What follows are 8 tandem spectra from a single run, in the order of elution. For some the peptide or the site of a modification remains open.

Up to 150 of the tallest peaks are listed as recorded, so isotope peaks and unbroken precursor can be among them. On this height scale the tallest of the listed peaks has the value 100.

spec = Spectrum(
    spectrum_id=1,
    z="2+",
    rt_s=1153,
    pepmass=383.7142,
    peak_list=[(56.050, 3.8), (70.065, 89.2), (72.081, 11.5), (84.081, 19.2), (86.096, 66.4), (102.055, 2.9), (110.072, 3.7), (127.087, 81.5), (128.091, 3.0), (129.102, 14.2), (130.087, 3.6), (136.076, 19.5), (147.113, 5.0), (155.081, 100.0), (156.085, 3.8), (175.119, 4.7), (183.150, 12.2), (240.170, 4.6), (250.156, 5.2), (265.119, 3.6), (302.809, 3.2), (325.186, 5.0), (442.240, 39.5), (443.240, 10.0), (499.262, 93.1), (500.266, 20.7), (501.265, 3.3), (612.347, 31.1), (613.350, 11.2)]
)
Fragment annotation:
- 175.119: y1
- 442.240: y4
- 499.262: y5
- 612.347: y6
- 155.081: b2
- 325.186: b4
- 250.156: b3-H2O
- 127.087: a2
- 240.170: a3
- 70.065: Imm-P
- 86.096: Imm-L/I
- 128.091: a2 iso1
- 156.085: b2 iso1
- 443.240: y4 iso1
- 500.266: y5 iso1
- 501.265: y5 iso2
- 613.350: y6 iso1
First choice: GPIGPP(ox)GR, leaning

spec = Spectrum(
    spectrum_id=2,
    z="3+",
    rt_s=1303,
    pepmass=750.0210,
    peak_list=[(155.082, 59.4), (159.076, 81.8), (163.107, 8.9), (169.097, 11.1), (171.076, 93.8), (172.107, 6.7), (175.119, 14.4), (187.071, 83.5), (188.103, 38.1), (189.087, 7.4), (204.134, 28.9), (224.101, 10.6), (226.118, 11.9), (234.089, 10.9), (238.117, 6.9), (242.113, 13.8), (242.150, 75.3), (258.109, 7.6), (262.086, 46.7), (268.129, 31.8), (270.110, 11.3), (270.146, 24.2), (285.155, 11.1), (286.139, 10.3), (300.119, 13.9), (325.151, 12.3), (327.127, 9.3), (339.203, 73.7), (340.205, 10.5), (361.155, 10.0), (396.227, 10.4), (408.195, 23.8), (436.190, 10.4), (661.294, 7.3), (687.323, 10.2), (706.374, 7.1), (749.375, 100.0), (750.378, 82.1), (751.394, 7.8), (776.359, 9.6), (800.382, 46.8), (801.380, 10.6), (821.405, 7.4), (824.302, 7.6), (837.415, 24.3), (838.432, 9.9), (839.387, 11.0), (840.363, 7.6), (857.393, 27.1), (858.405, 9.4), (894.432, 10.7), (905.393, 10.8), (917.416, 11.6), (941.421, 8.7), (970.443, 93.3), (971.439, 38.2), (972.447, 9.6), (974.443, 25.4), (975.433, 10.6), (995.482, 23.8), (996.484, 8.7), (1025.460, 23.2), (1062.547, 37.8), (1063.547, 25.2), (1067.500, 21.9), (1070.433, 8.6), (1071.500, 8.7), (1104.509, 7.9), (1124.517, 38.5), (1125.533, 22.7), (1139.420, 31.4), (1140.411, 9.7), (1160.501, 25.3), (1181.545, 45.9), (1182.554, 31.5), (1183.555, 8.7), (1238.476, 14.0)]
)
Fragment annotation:
- 687.323: y7
- 800.382: y8
- 857.393: y9
- 970.443: y10
- 1067.500: y11
- 187.071: b2
- 839.387: b9
- 1025.460: b11
- 1124.517: b12
- 1181.545: b13
- 840.363: y9-NH3
- 270.110: b3-H2O
- 327.127: b4-H2O
- 821.405: b9-H2O
- 159.076: a2
- 226.118: internal-GPA
- 242.113: internal-GP(ox)A
- 268.129: internal-GPP(ox)
- 286.139: internal-GEV
- 300.119: internal-P(ox)GE
- 325.151: internal-GPP(ox)G
- 801.380: y8 iso1
- 971.439: y10 iso1
- 972.447: y10 iso2
- 1182.554: b13 iso1
- 1183.555: b13 iso2
First choice: GETGPAGRP(ox)GEVGPP(ox)GP(ox)P(ox)GP(ox)AGEK, doubtful

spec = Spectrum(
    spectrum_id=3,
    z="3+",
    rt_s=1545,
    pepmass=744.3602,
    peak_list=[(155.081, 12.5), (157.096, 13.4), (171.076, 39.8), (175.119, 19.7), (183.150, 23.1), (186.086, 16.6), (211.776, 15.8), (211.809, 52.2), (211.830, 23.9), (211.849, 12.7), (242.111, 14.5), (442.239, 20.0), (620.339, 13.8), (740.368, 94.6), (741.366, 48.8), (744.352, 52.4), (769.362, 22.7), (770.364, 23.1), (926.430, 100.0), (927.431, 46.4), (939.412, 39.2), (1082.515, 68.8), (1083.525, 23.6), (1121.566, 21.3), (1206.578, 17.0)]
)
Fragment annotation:
- 175.119: y1
- 442.239: y4
- 740.368: y7
- 926.430: y9
- 1082.515: y11
- 186.086: b2
- 769.362: b8
- 939.412: b10
- 1206.578: b13
- 155.081: internal-GP
- 157.096: internal-GV
- 171.076: internal-P(ox)G
- 242.111: internal-QP(ox)
- 741.366: y7 iso1
- 927.431: y9 iso1
- 1083.525: y11 iso1
First choice: GQEGRP(ox)GAP(ox)GPIGVGEP(ox)GQP(ox)GPR, doubtful

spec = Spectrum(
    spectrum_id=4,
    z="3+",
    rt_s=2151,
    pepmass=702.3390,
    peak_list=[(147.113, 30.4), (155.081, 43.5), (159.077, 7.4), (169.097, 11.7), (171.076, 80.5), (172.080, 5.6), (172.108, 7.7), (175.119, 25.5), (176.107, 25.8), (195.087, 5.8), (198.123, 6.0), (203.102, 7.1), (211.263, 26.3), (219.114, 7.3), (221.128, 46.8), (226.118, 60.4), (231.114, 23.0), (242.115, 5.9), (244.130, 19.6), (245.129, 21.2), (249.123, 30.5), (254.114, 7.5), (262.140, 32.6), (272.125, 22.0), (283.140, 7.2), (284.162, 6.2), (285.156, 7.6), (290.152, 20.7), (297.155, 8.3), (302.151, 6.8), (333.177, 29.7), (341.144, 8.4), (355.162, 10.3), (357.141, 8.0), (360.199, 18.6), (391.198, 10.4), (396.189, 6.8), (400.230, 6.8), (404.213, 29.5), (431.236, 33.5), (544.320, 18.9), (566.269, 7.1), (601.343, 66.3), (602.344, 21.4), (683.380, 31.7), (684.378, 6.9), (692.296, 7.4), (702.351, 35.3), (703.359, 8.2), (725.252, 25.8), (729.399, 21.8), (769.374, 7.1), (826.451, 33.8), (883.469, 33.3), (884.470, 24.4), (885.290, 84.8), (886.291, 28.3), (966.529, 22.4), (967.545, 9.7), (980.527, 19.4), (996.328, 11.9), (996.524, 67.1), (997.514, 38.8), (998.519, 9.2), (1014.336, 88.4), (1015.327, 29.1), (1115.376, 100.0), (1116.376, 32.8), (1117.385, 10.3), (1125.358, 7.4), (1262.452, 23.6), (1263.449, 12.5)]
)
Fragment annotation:
- 175.119: y1
- 360.199: y3
- 431.236: y4
- 544.320: y5
- 601.343: y6
- 729.399: y7
- 826.451: y8
- 883.469: y9
- 996.524: y10
- 242.115: b3
- 692.296: b9-H2O
- 226.118: internal-PGA
- 254.114: internal-P(ox)GT-H2O
- 272.125: internal-P(ox)GT
- 283.140: internal-GPQ
- 297.155: internal-PAGA
- 341.144: internal-PGAD
- 396.189: internal-P(ox)GPQ
- 602.344: y6 iso1
- 884.470: y9 iso1
First choice: GSPGADGPAGAP(ox)GTP(ox)GPQGIAGQR, doubtful; GSP(ox)GADGPAGAPGTP(ox)GPQGIAGQR, doubtful
The site of the modification is ambiguous.

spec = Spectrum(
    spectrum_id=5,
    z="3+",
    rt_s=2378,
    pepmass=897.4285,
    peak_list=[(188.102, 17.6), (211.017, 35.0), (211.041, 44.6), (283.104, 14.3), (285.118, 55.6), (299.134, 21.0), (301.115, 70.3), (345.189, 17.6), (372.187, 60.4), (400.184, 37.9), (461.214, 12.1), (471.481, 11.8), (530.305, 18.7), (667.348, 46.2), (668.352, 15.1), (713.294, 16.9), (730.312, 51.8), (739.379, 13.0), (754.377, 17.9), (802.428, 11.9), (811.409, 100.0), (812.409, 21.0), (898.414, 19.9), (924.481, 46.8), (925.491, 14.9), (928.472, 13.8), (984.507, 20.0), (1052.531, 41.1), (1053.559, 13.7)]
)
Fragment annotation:
- 667.348: y7
- 754.377: y8
- 811.409: y9
- 924.481: y10
- 1052.531: y12
- 730.312: b8
- 713.294: b8-NH3
- 285.118: internal-P(ox)GN
- 299.134: internal-GAP(ox)G
- 668.352: y7 iso1
- 812.409: y9 iso1
- 925.491: y10 iso1
First choice: GFP(ox)GNP(ox)GAP(ox)GSP(ox)GPAGQQGAIGSP(ox)GPAGPR, doubtful; GFP(ox)GNP(ox)GAP(ox)GSP(ox)GPAGQQGAIGSPGPAGP(ox)R, doubtful
The site of the modification is ambiguous.

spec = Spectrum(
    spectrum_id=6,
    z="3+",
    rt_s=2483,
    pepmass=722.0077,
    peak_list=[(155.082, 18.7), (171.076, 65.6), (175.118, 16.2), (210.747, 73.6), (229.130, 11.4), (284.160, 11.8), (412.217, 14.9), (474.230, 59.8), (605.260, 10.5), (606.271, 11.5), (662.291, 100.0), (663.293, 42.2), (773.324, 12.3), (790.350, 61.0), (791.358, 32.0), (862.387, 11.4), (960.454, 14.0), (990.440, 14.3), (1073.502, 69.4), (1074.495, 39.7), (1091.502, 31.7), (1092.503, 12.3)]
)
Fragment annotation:
- 175.118: y1
- 474.230: y4
- 662.291: y6
- 790.350: y7
- 960.454: y9
- 1073.502: y10
- 1091.502: b14
- 773.324: y7-NH3
- 155.082: internal-GP
- 171.076: internal-P(ox)G
- 284.160: internal-P(ox)GL
- 412.217: internal-P(ox)GLQ
- 663.293: y6 iso1
- 791.358: y7 iso1
- 1092.503: b14 iso1
First choice: GAAGPP(ox)GPP(ox)GAAGTP(ox)GLQGMP(ox)GER, doubtful

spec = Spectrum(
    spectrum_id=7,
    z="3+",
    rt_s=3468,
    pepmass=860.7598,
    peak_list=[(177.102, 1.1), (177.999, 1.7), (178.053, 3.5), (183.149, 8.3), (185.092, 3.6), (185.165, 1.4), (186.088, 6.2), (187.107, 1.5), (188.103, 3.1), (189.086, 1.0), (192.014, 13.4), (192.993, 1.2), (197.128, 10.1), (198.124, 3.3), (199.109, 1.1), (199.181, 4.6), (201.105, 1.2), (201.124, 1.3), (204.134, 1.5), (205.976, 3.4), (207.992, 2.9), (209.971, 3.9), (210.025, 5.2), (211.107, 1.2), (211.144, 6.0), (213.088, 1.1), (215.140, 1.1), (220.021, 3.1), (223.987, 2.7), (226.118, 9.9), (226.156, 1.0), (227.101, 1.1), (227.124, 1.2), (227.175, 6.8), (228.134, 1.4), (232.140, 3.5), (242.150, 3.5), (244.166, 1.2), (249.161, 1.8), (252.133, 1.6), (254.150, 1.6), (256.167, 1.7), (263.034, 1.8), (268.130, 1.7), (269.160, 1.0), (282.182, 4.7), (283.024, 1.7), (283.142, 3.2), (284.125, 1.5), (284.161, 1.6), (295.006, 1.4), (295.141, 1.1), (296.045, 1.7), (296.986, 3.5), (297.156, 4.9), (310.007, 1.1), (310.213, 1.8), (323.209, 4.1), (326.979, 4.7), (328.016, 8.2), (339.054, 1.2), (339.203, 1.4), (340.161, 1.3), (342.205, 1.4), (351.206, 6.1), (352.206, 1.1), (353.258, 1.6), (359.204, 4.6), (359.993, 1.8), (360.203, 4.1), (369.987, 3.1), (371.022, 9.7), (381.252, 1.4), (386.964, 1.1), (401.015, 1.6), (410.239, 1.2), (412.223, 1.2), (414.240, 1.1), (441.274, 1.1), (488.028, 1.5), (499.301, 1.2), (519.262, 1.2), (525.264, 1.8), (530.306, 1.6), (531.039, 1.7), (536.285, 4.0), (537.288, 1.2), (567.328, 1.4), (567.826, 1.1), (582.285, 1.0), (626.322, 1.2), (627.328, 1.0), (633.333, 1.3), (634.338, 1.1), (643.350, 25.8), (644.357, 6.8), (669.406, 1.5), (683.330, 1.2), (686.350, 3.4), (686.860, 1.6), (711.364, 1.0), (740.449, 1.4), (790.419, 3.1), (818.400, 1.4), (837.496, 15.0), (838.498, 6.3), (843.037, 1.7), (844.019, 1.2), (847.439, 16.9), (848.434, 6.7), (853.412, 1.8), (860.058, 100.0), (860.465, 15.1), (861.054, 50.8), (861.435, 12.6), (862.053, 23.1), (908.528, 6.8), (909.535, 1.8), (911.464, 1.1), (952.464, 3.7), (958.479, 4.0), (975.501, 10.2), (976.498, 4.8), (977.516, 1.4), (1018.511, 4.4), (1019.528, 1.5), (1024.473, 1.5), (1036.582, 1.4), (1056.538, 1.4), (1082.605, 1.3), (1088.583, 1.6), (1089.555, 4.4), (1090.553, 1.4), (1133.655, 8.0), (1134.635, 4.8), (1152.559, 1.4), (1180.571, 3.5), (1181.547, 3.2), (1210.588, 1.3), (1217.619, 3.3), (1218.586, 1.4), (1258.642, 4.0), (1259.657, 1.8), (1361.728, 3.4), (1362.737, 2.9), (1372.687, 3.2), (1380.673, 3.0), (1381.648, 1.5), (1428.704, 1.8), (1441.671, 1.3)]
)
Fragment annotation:
- 232.140: y2
- 360.203: y3
- 530.306: y5
- 643.350: y6
- 790.419: y7
- 847.439: y8
- 975.501: y9
- 1088.583: y10
- 1258.642: y12
- 686.350: y13++
- 1428.704: y14
- 853.412: y16++
- 186.088: b2
- 283.142: b3
- 340.161: b4
- 536.285: b6
- 818.400: b9
- 1152.559: b12
- 626.322: y6-NH3
- 958.479: y9-NH3
- 519.262: b6-NH3
- 252.133: internal-PGP
- 254.150: internal-GPV
- 284.125: internal-GP(ox)P(ox)
- 284.161: internal-P(ox)GL
- 525.264: internal-P(ox)P(ox)GLQ
- 582.285: internal-P(ox)P(ox)GLQG
- 537.288: b6 iso1
- 644.357: y6 iso1
- 976.498: y9 iso1
First choice: GQPGPVGPQGYNGP(ox)P(ox)GLQGFP(ox)GLQGR, leaning

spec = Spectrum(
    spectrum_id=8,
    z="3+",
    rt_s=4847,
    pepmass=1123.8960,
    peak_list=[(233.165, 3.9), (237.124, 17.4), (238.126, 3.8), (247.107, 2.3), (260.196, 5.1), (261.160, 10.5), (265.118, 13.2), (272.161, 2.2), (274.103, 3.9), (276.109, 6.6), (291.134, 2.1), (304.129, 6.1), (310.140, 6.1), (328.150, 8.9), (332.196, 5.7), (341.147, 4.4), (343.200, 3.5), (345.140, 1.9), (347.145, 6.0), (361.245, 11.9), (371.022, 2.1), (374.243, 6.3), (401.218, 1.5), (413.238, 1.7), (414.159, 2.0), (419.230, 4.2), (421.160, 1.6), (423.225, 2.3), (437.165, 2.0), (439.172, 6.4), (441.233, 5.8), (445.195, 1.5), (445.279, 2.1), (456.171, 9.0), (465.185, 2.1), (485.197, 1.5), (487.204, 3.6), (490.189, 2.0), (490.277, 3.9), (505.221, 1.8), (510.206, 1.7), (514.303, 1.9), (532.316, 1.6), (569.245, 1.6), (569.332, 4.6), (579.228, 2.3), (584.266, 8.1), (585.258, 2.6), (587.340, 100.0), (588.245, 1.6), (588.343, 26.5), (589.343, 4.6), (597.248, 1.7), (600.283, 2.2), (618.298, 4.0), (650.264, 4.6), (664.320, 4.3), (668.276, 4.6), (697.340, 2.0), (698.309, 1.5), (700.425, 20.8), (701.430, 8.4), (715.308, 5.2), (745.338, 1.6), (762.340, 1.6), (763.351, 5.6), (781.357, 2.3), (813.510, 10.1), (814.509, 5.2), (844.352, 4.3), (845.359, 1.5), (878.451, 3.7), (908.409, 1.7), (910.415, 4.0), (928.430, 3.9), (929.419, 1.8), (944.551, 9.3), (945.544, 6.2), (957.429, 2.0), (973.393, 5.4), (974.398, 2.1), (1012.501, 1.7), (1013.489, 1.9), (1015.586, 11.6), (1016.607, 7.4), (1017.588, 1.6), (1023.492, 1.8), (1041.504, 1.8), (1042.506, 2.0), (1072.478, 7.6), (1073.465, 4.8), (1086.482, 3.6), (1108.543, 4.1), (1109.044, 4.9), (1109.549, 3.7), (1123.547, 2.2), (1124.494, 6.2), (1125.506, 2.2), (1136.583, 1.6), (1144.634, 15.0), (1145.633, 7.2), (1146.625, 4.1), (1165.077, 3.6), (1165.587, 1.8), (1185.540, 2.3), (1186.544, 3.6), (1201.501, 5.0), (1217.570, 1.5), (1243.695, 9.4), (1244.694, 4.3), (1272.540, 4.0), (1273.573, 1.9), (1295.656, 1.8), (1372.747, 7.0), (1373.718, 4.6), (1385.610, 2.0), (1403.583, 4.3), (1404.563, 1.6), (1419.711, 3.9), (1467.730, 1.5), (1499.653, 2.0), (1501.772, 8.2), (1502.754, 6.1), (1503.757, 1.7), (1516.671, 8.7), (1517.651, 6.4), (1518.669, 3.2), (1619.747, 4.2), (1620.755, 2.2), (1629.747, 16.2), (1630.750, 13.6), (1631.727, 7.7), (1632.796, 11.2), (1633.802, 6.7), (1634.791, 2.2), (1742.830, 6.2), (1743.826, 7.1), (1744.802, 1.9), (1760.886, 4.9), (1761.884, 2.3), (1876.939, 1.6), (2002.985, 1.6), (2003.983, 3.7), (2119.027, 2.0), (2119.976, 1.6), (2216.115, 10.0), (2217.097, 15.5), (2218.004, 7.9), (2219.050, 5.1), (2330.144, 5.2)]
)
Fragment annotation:
- 260.196: y2
- 361.245: y3
- 490.277: y4
- 587.340: y5
- 700.425: y6
- 813.510: y7
- 944.551: y8
- 1015.586: y9
- 1144.634: y10
- 1243.695: y11
- 1372.747: y12
- 1501.772: y13
- 1632.796: y14
- 1760.886: y15
- 2003.983: y17
- 2119.027: y18
- 2216.115: y19
- 1108.543: y19++
- 1165.077: y20++
- 265.118: b2
- 437.165: b4
- 569.332: y5-H2O
- 247.107: b2-H2O
- 304.129: b3-H2O
- 490.189: b5-H2O
- 762.340: b8-NH3
- 908.409: b9-H2O
- 237.124: a2
- 233.165: internal-LF-CO
- 261.160: internal-LF
- 272.161: internal-SAL
- 274.103: internal-TGN(deam)
- 310.140: internal-PET-H2O
- 328.150: internal-PET
- 332.196: internal-ALF
- 341.147: internal-PDQ
- 343.200: internal-ASAL
- 345.140: internal-TGN(deam)A
- 374.243: internal-LFI
- 419.230: internal-SALF
- 441.233: internal-LPET
- 445.279: internal-ALFI
- 456.171: internal-PDQD
- 487.204: internal-EEVE
- 584.266: internal-PDQDK
- 715.308: internal-PDQDKM
- 238.126: a2 iso1
- 588.343: y5 iso1
- 589.343: y5 iso2
- 701.430: y6 iso1
- 814.509: y7 iso1
- 1109.044: y19++ iso1
- 1109.549: y19++ iso2
- 1145.633: y10 iso1
- 1165.587: y20++ iso1
- 1244.694: y11 iso1
- 1633.802: y14 iso1
- 1761.884: y15 iso1
First choice: YTGN(deam)ASALFILPDQDKMEEVEAMLLPETLK isolated at M+2, fairly confident
Monoisotopic mass: 3366.6615 Da | Order taken from the database: Y1-T2, G3-N4, A5-I10, Q14-D15, L29-K30

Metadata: The sample was prepared from Homo sapiens. Experimental condition: material: left anterior descending coronary artery, distal segment. Proteins were subjected to digestion with trypsin. The instrument in this experiment was Q Exactive HF; ions were fragmented by HCD.